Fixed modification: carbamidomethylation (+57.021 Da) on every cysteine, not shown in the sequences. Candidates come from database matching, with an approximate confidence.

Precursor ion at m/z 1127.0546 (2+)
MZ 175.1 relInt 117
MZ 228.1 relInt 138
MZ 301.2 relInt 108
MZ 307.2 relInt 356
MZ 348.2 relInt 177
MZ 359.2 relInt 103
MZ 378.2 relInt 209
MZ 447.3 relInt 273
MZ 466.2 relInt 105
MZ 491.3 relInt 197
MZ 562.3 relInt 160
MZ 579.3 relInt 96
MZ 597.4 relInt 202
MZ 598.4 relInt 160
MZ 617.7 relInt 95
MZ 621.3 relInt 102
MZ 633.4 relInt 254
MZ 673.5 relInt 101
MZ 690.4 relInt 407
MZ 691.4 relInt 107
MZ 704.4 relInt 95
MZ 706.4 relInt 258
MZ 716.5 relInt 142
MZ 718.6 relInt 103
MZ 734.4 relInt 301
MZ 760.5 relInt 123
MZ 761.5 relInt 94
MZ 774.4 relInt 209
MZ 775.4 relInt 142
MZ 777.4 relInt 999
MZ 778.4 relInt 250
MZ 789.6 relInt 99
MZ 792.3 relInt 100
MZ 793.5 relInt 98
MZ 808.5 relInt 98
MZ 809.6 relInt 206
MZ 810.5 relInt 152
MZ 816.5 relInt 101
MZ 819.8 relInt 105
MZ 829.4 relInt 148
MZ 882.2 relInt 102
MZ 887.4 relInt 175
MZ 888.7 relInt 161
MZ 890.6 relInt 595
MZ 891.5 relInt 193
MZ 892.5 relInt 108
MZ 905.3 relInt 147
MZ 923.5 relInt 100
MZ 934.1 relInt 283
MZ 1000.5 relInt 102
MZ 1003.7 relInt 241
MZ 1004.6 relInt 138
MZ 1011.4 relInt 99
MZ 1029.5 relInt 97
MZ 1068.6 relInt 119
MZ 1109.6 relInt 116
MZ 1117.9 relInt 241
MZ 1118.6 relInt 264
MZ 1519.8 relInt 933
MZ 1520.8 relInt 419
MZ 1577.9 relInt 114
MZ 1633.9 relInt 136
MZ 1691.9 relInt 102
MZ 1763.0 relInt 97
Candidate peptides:
  ESGLPLHPAQNFEEAAALACK (confident, 99%)
Modified residues: only the fixed ones | Molecular formula: C98H153N27O32S | Calculated mass: 2252.0896 Da | Explained intensity: 40% | Bond coverage: 10 of 20 | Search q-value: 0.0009 | Source protein: Succinate--CoA ligase [ADP-forming] subunit beta, mitochondrial (Tb10.6k15.3250, Q38AM2) | Taxon: Trypanosoma brucei | Precursor neutral mass: 2252.095 Da | Order not shown by the fragments: E1-L4, P5-L6, P8-N11, F12-E14, C20-K21
Fragment matches:
mz,ion
307.2,y2
359.2,a4
378.2,y3
466.2,b5-H2O
491.3,y4
562.3,y5
579.3,b6-H2O
597.4,b6
633.4,y6
704.4,y7
706.4,a7
716.5,b7-H2O
734.4,b7
760.5,y14 2+
816.5,y8-NH3
882.2,b17 2+
934.1,y17 2+
1109.6,y10
1117.9,precursor-H2O 2+
1519.8,y14
1520.8,y14 13C
1691.9,b16
1763.0,b17

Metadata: Organism: Trypanosoma brucei. Sample details: strain: procyclic form 29-13; material: mitochondrial extract; extract: streptavidin pulldown of biotinylated proteins; genotype: RESC8-TurboID, RESC14 RNAi. The peptides come from proteins digested with trypsin. The mass spectrometer used was Orbitrap Fusion Lumos, with HCD as the fragmentation method. Low-resolution MS/MS; allow 0.5 m/z on fragment masses.